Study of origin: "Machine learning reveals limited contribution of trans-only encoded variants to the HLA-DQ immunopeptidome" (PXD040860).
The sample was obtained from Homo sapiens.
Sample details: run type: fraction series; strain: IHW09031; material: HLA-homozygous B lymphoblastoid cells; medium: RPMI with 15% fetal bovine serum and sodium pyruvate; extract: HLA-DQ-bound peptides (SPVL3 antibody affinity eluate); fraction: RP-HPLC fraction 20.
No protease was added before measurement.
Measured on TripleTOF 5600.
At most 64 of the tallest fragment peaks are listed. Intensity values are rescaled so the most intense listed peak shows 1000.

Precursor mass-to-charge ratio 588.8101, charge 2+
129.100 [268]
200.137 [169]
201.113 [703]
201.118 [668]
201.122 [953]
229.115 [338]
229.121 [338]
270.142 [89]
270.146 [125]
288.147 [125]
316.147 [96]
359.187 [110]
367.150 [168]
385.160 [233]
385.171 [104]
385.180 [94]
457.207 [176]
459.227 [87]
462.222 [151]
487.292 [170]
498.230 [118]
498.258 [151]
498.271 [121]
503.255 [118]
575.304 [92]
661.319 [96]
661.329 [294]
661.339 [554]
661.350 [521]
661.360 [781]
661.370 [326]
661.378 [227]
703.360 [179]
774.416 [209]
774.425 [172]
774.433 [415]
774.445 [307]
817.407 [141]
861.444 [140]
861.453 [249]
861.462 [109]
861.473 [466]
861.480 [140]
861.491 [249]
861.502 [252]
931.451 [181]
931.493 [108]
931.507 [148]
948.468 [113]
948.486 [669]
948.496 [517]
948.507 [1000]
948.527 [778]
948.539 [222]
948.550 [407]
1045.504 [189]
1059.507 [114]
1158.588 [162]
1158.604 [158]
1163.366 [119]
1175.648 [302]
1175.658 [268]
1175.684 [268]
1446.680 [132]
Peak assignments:
y5 462.222
y7 661.350
y8 774.433
y9 861.473
y10 948.496
b2 229.121
b3 316.147
b9 931.493
b11 1045.504
b4-H2O 385.171
b5-H2O 498.258
a2 201.122
a3 288.147
int(SSLA) 359.187
Suggested sequence: DLSSLAKSEGGL
Match confidence: 0.99
Chemical formula: C49H85N13O20
Monoisotopic mass: 1175.6034 Da
Error: +1.9 ppm
Explained intensity: 24%
Bond coverage: 7 of 11
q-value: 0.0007
From protein: Cation-independent mannose-6-phosphate receptor (IGF2R, P11717)
Residues: 779-790
Taxon: Homo sapiens
Measured neutral mass: 1175.606 Da